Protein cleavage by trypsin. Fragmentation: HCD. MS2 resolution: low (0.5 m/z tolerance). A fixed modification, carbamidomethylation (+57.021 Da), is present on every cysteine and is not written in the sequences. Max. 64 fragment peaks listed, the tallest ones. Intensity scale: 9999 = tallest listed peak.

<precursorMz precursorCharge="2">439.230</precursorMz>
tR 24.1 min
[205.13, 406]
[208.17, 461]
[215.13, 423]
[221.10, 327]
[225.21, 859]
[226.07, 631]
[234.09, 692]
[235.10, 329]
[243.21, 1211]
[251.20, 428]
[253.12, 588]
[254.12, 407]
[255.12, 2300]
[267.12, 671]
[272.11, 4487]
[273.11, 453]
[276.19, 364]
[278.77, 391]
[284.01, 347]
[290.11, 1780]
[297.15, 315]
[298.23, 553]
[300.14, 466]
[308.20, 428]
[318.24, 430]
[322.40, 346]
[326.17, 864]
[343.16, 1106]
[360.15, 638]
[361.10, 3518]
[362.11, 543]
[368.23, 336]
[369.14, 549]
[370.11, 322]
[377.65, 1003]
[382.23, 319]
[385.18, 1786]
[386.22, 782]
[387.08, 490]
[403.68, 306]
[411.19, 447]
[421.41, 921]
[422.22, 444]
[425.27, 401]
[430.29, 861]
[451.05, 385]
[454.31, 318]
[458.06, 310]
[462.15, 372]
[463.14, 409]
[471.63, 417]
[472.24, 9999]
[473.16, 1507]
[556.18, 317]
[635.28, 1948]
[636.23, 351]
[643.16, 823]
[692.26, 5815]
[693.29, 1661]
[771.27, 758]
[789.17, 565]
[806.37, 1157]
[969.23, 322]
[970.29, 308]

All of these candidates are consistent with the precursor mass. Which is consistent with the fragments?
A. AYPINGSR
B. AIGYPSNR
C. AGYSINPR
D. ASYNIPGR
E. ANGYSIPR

Candidate E, ANGYSIPR.

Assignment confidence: confident, 99%
Assignments: y4 472.24 | y6 692.26 | y2 272.11 | y2-NH3 255.12 | y5 635.28 | y3 385.18 | y6 iso1 693.29 | y4 iso1 473.16 | b3 243.21 | y7 806.37 | p-H2O(2+) 430.29 | a3 215.13 | y5 iso1 636.23 | y3-NH3 368.23 | y4-H2O 454.31 | y7(2+) 403.68